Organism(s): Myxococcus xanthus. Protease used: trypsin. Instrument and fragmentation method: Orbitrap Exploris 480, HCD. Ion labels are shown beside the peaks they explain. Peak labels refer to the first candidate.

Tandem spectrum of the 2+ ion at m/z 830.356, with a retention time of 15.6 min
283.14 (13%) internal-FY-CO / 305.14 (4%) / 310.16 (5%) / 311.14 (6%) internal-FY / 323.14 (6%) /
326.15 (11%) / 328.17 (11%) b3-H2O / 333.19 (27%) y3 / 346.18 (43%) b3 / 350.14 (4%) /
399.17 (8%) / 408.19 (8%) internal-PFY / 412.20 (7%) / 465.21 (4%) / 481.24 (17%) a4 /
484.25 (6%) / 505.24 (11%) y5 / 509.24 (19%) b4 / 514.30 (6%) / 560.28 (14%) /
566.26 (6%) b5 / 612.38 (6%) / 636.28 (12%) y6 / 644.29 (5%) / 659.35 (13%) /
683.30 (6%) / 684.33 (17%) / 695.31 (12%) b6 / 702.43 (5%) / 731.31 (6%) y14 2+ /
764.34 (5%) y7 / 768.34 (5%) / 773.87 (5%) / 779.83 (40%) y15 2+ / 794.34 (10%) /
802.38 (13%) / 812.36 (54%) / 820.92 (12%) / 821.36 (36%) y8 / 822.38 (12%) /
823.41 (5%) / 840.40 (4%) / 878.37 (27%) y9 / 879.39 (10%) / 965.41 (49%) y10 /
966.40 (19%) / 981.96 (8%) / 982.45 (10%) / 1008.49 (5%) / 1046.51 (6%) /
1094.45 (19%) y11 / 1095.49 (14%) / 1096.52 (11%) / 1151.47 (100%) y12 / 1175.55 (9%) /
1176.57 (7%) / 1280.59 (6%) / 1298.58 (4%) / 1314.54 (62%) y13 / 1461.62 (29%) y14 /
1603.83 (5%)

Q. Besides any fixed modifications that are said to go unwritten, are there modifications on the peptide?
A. Modifications to report: none.

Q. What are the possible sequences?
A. TPFYGESGGQMGDTGR
Confidence in the match: 99%

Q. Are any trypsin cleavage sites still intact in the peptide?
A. It has none.

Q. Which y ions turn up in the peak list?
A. y3, y5, y6, y7, y8, y9, y10, y11, y12, y13, y14 and y15.

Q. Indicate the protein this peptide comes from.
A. Alanine--tRNA ligase (alaS, Q1D084), residues 513 to 528.